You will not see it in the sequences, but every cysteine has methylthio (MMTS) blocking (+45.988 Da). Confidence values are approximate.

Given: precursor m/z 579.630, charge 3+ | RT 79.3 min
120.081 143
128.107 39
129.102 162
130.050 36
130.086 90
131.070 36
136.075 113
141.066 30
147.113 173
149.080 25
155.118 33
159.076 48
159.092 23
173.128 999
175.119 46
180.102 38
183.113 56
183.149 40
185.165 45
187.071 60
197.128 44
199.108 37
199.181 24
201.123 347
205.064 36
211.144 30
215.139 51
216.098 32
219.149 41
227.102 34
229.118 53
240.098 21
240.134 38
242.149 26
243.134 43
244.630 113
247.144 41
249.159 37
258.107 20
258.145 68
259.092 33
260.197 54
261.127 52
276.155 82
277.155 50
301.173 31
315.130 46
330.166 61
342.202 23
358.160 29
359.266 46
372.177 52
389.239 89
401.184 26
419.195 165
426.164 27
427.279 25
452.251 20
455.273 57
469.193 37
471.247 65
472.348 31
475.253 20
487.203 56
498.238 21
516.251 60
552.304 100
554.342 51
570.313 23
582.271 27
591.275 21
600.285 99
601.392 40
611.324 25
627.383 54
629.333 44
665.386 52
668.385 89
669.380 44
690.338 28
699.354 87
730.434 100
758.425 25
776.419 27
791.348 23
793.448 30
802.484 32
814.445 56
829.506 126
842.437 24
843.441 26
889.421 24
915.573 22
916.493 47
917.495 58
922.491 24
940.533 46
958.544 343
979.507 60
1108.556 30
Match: IM[+15.9949]GTPIEGEQLYLEK
ID confidence: 0.99
Also possible: none in contention
Modifications: oxidation on M2
Share of listed intensity explained: 25%
Bond coverage: 12 of 14
From protein: Ig-like domain-containing protein (MARPO_0023s0068, A0A2R6XCJ3)
Residues: 1174-1188
Peaks accounted for:
ion	m/z
y1-H2O	129.102
y1-NH3	130.086
imm(Y)	136.075
y1	147.113
b2-CH4SO	197.128
y2-H2O	258.145
b2	261.127
y2	276.155
GEQ internal	315.130
y3	389.239
b4-H2O	401.184
b4	419.195
b5-CH4SO	452.251
b5-H2O	498.238
b5	516.251
y4	552.304
y10²⁺	611.324
b6	629.333
y5	665.386
y6-NH3	776.419
y6	793.448
y7	922.491
y8	979.507
y9	1108.556

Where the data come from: The sample was prepared from Marchantia polymorpha. Digestion: trypsin. Note that the data were acquired on Orbitrap Exploris 480 with HCD fragmentation.